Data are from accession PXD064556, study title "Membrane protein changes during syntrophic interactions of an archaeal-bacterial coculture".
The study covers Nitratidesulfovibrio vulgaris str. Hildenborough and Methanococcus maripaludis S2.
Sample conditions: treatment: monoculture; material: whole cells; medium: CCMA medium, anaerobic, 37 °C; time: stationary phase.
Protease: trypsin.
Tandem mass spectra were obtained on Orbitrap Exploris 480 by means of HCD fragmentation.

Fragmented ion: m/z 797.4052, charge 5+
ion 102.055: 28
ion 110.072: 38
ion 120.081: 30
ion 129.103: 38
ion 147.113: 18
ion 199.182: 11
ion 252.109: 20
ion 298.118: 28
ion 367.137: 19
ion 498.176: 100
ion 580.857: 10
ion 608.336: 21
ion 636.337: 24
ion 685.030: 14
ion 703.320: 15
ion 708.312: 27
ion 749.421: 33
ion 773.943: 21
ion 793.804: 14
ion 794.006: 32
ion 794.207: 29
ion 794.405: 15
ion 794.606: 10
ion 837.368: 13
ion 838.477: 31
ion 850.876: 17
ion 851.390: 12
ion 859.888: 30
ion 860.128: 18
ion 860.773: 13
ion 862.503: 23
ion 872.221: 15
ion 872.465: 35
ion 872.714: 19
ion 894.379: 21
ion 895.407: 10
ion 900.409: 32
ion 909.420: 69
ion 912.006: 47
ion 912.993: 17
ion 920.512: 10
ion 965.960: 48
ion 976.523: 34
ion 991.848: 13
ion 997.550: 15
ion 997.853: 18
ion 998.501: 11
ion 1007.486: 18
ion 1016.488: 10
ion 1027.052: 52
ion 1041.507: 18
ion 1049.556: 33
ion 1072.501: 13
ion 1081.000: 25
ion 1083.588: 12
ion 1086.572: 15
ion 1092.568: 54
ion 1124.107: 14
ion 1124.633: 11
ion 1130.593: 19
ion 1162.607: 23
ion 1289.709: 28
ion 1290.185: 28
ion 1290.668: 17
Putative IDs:
- HNDMPIEGVQFHPESVLTEFEEKEGLKIIENFVK [99%]
PTMs: none
Formula: C180H276N44O56S
Monoisotopic mass: 3981.9823 Da
Explained intensity: 78%
Bonds covered: 20 of 33
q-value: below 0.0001
Taxon: Methanococcus maripaludis
Order not fixed by the main ion series: H1-N2, V9-H12, P13-S15, E22-E24, G25-K27, E30-V33
Peak assignments: 147.113 y1 +K, 636.337 y5, 749.421 y6 +I, 862.503 y7 +I, 580.857 y10^2+ +GLK, 773.943 y13^2+ +EKE, 838.477 y14^2+ +E, 912.006 y15^2+ +F, 608.336 y15^3+, 976.523 y16^2+ +E, 1027.052 y17^2+ +T, 685.030 y17^3+, 1083.588 y18^2+ +L, 860.128 y22^3+, 1049.556 y27^3+, 1092.568 y28^3+ +E, 1162.607 y30^3+ +PI, 252.109 b2 +HN, 367.137 b3 +D, 498.176 b4 +M, 298.118 b5^2+ +P, 708.312 b6 +I, 837.368 b7 +E, 894.379 b8 +G, 703.320 b12^2+, 859.888 b15^2+ +PES, 909.420 b16^2+ +V, 965.960 b17^2+ +L, 1016.488 b18^2+ +T, 1081.000 b19^2+ +E, 129.103 y1-H2O, 1124.107 y19-H2O^2+, 850.876 b15-H2O^2+, 900.409 b16-H2O^2+, 1007.486 b18-H2O^2+, 1072.501 b19-NH3^2+, 793.804 prec-H2O^5+, 794.006 prec-NH3^5+, 102.055 E immonium, 110.072 H immonium, 120.081 F immonium, 794.207 prec-NH3^5+ 13C, 794.405 prec-NH3^5+ 13C2, 794.606 prec-NH3^5+ 13C3